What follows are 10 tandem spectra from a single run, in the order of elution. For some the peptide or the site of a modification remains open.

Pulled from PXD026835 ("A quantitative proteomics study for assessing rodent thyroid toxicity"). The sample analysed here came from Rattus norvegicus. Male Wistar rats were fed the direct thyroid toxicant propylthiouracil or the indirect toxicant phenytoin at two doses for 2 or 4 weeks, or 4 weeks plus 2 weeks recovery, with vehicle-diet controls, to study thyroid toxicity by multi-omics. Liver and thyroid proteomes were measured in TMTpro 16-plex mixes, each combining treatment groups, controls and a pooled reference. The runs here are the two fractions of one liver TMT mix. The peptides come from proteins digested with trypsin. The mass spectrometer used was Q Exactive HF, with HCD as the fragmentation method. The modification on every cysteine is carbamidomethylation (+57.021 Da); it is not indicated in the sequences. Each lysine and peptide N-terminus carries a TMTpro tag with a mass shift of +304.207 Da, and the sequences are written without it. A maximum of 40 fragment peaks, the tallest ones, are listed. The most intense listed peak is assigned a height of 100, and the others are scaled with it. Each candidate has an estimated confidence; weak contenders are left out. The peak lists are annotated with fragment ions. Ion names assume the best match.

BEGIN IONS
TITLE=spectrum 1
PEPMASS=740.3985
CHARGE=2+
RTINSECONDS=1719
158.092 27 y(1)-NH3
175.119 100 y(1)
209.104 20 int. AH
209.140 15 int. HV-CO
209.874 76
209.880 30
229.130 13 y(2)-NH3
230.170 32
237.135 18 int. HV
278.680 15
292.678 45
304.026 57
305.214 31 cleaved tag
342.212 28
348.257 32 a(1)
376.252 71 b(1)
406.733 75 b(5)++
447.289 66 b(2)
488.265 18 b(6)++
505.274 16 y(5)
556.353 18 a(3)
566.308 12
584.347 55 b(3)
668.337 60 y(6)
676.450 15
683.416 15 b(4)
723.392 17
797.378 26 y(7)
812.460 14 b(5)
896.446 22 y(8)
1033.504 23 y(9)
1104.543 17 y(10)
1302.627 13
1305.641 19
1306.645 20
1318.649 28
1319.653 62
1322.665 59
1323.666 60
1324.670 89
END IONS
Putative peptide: AAHVEYSTAAR, probability 0.99
Modified residues: only the fixed ones | Calculated mass: 1478.7802 Da | Bond coverage: 7 of 10 | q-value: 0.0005 | Measured neutral mass: 1478.782 Da

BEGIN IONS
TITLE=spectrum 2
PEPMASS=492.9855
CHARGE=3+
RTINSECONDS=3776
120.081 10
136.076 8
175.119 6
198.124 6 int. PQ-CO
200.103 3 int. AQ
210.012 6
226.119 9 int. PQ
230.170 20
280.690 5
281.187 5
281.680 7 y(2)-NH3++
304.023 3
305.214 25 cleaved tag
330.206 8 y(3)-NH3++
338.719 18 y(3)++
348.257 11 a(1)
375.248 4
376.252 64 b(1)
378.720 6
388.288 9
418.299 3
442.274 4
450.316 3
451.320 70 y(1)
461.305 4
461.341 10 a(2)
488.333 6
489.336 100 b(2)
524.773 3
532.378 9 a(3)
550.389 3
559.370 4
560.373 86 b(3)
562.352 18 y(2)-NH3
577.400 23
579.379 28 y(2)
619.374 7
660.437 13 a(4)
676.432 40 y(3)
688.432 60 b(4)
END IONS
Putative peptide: ALAQIPQK, probability 0.99
Modified residues: only the fixed ones | Calculated mass: 1475.9321 Da | Bond coverage: 7 of 7 | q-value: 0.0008 | Measured neutral mass: 1475.935 Da

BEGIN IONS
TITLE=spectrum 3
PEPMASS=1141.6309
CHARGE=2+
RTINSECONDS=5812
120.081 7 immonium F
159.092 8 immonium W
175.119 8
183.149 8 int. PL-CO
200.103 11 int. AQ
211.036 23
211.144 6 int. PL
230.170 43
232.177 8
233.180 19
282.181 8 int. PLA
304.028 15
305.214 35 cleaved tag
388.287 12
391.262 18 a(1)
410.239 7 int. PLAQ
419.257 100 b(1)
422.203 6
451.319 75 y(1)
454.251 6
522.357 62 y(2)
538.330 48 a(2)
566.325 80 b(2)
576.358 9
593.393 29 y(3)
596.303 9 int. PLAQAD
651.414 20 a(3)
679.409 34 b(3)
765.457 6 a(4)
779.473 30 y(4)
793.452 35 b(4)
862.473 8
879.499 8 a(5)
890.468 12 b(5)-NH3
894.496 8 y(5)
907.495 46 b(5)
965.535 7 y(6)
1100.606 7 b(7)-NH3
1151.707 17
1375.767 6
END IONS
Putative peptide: NFINNPLAQADWAAK at M+1, probability 0.60; alternatively NFINNPLAQ(+0.98)ADWAAK, probability 0.25
The extra dalton could be deamidation or an isotope peak.
Organism: Rattus norvegicus | Measured neutral mass: 2281.247 Da (M+1 peak)

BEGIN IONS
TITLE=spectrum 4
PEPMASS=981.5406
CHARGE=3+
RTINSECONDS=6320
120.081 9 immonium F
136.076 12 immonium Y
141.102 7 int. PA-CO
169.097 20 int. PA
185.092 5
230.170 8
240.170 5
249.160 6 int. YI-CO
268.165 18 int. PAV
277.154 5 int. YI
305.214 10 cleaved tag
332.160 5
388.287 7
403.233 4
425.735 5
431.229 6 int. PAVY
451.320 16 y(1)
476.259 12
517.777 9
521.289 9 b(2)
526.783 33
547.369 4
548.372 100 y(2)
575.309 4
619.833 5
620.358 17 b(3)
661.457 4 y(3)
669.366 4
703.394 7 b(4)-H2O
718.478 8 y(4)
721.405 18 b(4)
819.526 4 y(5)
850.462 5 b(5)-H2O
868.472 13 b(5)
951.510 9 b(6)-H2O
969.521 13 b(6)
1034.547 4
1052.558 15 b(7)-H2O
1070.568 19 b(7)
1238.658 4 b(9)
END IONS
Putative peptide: SEVTFTTPAVYIYTSGTTGLPK at M+1, probability 0.99
Modified residues: only the fixed ones | Calculated mass: 2940.5981 Da | Bond coverage: 12 of 21 | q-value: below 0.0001 | Organism: Rattus norvegicus | Measured neutral mass: 2941.600 Da (M+1 peak)

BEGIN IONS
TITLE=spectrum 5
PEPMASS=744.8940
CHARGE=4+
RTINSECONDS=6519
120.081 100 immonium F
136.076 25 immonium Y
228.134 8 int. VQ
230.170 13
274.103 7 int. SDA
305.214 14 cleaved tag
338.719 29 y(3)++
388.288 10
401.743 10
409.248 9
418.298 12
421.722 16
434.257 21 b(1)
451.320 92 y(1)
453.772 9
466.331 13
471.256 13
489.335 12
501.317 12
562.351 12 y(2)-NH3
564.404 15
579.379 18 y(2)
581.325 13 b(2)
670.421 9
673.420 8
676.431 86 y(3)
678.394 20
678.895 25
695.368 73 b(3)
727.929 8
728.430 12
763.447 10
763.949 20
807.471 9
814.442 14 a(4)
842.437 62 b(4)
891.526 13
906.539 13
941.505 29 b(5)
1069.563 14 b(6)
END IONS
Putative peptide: EFNFVQLSDAYSTGSSLM(+15.99)PQK at M+3, probability 0.90
Modified residues: oxidation on M18 | Calculated mass: 2972.5087 Da | Bond coverage: 9 of 20 | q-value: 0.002 | Organism: Rattus norvegicus | Measured neutral mass: 2975.547 Da (M+3 peak)

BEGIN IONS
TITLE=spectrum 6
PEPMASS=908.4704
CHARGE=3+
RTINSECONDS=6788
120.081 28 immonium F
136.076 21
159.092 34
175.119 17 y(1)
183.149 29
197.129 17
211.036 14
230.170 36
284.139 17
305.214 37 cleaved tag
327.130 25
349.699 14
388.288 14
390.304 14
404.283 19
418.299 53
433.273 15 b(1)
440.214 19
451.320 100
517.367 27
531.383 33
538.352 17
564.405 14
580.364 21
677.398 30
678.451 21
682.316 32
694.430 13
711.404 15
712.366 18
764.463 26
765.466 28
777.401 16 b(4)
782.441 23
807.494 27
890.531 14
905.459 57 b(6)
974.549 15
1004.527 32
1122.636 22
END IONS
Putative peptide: QEQSAGLKM(+15.99)STFSSQEGQR, probability 0.15; alternatively HQQPLLFM(+15.99)DLLYNLTPDGMR at M+1, probability 0.10; alternatively something unlisted, probability 0.75
Another sequence also explains some of the peaks.
Measured neutral mass: 2722.389 Da

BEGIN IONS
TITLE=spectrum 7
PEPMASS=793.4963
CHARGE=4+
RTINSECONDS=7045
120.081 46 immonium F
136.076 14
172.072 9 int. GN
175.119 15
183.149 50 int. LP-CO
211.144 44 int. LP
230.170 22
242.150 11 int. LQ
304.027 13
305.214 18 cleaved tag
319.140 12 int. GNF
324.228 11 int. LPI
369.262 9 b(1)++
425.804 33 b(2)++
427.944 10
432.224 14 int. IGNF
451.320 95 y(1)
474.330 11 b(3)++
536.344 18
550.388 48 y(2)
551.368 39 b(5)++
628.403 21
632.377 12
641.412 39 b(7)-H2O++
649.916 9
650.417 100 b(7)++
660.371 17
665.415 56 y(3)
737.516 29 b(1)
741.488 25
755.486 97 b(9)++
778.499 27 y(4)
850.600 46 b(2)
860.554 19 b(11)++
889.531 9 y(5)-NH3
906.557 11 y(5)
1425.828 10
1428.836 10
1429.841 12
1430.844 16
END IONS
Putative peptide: KLPPGPTPLPIIGNFLQIDVK at M+1, probability 0.98
Modified residues: only the fixed ones | Calculated mass: 3168.9460 Da | Bond coverage: 12 of 20 | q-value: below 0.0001 | Measured neutral mass: 3169.956 Da (M+1 peak)

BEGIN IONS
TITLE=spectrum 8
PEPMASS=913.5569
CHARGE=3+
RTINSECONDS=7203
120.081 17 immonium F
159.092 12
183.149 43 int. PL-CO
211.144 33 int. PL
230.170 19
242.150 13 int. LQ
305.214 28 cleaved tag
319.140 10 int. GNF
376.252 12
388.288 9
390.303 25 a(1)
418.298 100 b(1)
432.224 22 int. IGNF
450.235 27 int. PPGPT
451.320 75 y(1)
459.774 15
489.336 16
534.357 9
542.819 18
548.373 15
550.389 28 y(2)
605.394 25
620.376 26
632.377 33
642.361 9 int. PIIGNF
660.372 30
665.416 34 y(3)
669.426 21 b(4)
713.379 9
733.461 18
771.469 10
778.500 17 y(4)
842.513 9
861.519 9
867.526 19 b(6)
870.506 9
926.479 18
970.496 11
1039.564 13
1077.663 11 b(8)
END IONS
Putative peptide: LPPGPTPLPIIGNFLQIDVK at M+1, probability 0.90
Modified residues: only the fixed ones | Calculated mass: 2736.6439 Da | Bond coverage: 8 of 19 | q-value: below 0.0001 | Measured neutral mass: 2737.649 Da (M+1 peak)

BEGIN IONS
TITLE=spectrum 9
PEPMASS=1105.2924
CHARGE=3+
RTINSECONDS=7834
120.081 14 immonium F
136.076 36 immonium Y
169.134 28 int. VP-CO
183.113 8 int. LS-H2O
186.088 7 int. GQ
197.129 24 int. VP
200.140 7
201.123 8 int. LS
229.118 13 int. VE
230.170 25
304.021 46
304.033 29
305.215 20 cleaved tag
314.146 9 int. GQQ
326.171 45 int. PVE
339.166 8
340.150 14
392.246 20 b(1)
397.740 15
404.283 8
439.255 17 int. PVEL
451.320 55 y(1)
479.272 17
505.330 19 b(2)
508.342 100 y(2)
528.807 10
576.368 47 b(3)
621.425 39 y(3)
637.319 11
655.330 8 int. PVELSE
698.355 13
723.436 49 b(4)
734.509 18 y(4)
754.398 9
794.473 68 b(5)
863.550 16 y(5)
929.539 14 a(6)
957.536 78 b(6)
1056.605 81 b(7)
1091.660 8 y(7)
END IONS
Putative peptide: SLAFAYVPVELSEVGQQVEVELLGK at M+1, probability 0.98
Modified residues: only the fixed ones | Calculated mass: 3311.8514 Da | Bond coverage: 13 of 24 | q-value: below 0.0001 | Organism: Rattus norvegicus | Measured neutral mass: 3312.855 Da (M+1 peak)

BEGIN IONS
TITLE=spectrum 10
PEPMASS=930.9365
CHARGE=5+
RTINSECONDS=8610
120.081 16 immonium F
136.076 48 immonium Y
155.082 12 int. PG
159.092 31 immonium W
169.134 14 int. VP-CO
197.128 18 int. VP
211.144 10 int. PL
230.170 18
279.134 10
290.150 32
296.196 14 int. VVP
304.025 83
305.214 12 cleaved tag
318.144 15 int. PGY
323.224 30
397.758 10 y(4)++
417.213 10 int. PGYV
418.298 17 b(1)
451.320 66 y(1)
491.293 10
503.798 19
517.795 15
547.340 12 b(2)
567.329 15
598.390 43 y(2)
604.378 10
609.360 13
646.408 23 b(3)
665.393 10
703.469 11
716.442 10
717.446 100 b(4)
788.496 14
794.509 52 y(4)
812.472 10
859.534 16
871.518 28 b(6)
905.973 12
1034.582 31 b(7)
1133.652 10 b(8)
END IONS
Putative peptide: IEVAPGYVITVLTWPGTNPLLHSILLNSHTDVVPVFK at M+2, probability 0.85; alternatively something unlisted, probability 0.15
Modified residues: only the fixed ones | Calculated mass: 4647.6330 Da | Bond coverage: 10 of 36 | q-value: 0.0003 | Measured neutral mass: 4649.646 Da (M+2 peak)